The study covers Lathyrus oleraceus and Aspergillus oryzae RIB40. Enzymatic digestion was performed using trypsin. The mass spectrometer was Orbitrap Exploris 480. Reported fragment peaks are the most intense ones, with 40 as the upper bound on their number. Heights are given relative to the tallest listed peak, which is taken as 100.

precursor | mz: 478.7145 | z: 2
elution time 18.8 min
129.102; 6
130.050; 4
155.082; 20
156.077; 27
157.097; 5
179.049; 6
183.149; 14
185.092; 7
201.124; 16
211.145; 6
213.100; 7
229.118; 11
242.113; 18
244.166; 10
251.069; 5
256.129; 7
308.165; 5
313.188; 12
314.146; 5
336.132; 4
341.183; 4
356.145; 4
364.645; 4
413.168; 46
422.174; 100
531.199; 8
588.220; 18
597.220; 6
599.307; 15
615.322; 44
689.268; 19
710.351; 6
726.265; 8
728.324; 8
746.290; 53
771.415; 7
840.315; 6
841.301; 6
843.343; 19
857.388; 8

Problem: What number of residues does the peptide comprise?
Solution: It contains 10 residues.

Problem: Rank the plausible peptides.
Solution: LPGTGGC[Carbamidomethyl]TGH, 99%

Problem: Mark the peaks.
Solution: 155.082 (int. PG), 156.077 (y_1), 183.149 (a_2), 211.145 (b_2), 213.100 (y_2), 256.129 (int. PGT), 314.146 (y_3), 336.132 (y_7-H2O^2), 364.645 (y_8-H2O^2), 413.168 (y_9-H2O^2), 422.174 (y_9^2), 531.199 (y_5), 588.220 (y_6), 689.268 (y_7), 746.290 (y_8), 843.343 (y_9)

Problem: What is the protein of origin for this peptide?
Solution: Dehydrin DHN1 (DHN1, P28639, Pisum sativum), residues 188 to 197; number of other genes with the same peptide: 3.

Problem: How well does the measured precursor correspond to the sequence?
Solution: Calculated m/z: 478.7164; error: -3.9 ppm.